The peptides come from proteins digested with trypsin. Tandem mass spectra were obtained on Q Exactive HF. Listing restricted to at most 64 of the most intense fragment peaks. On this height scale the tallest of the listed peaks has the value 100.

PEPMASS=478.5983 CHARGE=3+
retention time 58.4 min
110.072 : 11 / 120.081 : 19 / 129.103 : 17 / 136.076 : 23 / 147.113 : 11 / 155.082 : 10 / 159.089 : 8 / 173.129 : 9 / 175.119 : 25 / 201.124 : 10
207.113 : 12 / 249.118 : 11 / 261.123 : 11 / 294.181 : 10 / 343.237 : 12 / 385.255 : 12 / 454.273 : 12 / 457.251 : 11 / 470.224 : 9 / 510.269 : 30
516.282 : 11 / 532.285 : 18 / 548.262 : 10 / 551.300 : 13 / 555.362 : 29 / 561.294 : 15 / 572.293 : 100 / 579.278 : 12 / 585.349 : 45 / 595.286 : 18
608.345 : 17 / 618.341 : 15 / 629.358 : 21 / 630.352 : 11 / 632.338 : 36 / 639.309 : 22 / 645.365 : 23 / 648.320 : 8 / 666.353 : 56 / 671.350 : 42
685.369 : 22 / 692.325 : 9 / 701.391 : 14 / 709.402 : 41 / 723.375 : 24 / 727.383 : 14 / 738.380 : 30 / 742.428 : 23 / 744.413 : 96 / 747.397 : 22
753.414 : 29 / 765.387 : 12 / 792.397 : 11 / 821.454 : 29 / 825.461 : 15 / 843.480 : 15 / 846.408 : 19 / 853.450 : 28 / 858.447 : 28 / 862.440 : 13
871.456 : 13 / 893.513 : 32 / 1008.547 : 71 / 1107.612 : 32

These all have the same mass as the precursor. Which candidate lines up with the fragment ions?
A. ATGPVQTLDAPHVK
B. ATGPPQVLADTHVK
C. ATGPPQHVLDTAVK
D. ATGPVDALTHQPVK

Best fit: D
The counts of b and y ions that match are 4 for A, 2 for B, 2 for C and 7 for D.

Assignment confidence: confident, 99%
Peak annotations:
110.072 → Imm-H
129.103 → y1-H2O
147.113 → y1
155.082 → b2-H2O
343.237 → y3
454.273 → y4-NH3
608.345 → y5
709.402 → y6
893.513 → y8
1008.547 → y9
1107.612 → y10